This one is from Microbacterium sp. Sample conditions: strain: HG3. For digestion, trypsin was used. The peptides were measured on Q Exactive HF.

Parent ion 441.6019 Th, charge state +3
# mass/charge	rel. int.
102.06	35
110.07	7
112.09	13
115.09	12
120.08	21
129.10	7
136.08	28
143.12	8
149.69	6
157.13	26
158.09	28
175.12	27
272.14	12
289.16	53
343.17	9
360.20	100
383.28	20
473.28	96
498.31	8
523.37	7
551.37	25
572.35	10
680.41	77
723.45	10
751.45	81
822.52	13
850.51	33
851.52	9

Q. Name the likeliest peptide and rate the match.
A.
1) RLLPAEAVLAGGR - very strong

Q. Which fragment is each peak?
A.
* 102.06 = immonium E
* 112.09 = immonium R-NH3
* 158.09 = y(1)-NH3
* 175.12 = y(1)
* 272.14 = y(3)-NH3
* 289.16 = y(3)
* 343.17 = y(4)-NH3
* 360.20 = y(4)
* 383.28 = b(3)
* 473.28 = y(5)
* 523.37 = a(5)
* 551.37 = b(5)
* 572.35 = y(6)
* 680.41 = b(6)
* 723.45 = a(7)
* 751.45 = b(7)
* 822.52 = a(8)
* 850.51 = b(8)

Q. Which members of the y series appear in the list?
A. y1, y3, y4, y5 and y6.

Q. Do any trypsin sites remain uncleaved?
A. Yes: after R1 (1 in all).

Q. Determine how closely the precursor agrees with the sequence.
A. m/z (calc) = 441.6016; error = +0.6 ppm.